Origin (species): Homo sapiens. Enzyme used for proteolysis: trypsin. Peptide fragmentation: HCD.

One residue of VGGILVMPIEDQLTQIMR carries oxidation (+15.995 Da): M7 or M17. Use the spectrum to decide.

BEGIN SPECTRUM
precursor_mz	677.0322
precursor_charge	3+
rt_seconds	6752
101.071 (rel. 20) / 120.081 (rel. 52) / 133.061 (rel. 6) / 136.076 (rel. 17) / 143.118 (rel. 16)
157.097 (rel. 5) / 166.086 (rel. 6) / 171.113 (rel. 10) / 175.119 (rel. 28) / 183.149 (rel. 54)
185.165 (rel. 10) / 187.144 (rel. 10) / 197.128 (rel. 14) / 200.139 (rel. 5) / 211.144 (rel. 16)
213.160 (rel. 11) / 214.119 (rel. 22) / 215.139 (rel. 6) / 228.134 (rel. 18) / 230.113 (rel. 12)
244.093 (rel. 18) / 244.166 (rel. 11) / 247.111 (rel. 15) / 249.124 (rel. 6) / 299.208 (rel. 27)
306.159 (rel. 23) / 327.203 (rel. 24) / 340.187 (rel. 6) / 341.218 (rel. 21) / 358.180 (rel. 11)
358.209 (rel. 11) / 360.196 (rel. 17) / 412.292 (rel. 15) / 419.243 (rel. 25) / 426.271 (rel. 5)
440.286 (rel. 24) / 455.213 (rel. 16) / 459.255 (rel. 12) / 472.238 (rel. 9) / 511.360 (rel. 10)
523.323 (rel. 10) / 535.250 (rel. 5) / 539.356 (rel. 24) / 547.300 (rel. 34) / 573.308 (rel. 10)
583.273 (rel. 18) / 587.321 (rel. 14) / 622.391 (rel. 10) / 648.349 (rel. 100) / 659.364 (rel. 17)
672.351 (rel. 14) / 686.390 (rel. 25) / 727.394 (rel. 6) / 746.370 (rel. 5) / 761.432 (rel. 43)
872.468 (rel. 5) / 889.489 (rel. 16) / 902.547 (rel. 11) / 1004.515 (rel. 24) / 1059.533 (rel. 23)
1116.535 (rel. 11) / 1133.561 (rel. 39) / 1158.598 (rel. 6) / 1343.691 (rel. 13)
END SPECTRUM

The assignment to M7 agrees with y5+ at 648.349, y6+ at 761.432 and y9+ at 1133.561, while the assignment to M17 does not. The site is M7, and the peptide is written VGGILVM(ox)PIEDQLTQIMR.

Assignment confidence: very strong
Labelled peaks:
y5+ 648.349
internal PI-CO 183.149
y6+ 761.432
y9+ 1133.561
y4+ 547.300
y1+ 175.119
a4+ 299.208
y3+ 419.243
b7+ 686.390
y8+ 1004.515
b6+ 539.356
b4+ 327.203
b5+ 440.286
y2+ 306.159
b3+ 214.119
internal GGIL 341.218
Imm-Q 101.071
internal PIEDQ 583.273
internal DQ 244.093
internal GGI 228.134
internal LVM(ox) 360.196
internal GI-CO 143.118
y7+ 889.489
internal PI 211.144
internal PIED 455.213
a5+ 412.292
internal VM(ox) 247.111
internal LT-H2O 197.128
y11++ 672.351
y11+ 1343.691
internal TQ 230.113
internal M(ox)PI 358.180
y9-NH3+ 1116.535
internal LV 213.160
internal LT-CO 187.144
a6+ 511.360
internal GI 171.113
internal LV-CO 185.165
b7-CH4SO+ 622.391
internal LT 215.139
internal PIE 340.187
b2+ 157.097
y7-NH3+ 872.468